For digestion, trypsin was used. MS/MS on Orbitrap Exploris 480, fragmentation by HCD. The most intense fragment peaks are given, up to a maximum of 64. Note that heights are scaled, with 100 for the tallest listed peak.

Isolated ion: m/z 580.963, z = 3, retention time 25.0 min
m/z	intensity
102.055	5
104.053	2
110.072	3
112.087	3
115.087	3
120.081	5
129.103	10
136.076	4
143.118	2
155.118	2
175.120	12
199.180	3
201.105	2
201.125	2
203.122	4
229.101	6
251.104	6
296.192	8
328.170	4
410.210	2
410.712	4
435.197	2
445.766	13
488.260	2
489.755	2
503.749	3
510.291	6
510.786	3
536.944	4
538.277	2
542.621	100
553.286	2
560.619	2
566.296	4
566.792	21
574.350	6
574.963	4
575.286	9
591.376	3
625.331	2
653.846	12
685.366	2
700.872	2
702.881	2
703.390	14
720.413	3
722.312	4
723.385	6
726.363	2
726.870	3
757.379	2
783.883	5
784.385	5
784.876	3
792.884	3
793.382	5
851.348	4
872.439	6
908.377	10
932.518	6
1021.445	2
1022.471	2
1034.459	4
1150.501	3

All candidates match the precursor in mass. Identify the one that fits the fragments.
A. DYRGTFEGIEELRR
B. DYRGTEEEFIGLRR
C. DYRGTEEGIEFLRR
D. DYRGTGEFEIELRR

Final answer: C, DYRGTEEGIEFLRR.

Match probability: 99%
Interpreted peaks: immonium E 102.055 | immonium R-NH3 112.087 | immonium F 120.081 | immonium Y 136.076 | y1 175.120 | a2 251.104 | y4++ 296.192 | b3 435.197 | y7++ 445.766 | y8++ 510.291 | y13+++ 542.621 | y9-NH3++ 566.296 | y4-NH3 574.350 | precursor-H2O+++ 574.963 | precursor-NH3+++ 575.286 | y4 591.376 | y10++ 625.331 | y11++ 653.846 | y5-NH3 703.390 | y5 720.413 | b6 722.312 | y12-NH3++ 723.385 | b13++ 783.883 | b13++ isotope 784.385 | b7 851.348 | b8 908.377 | b9 1021.445 | b10 1150.501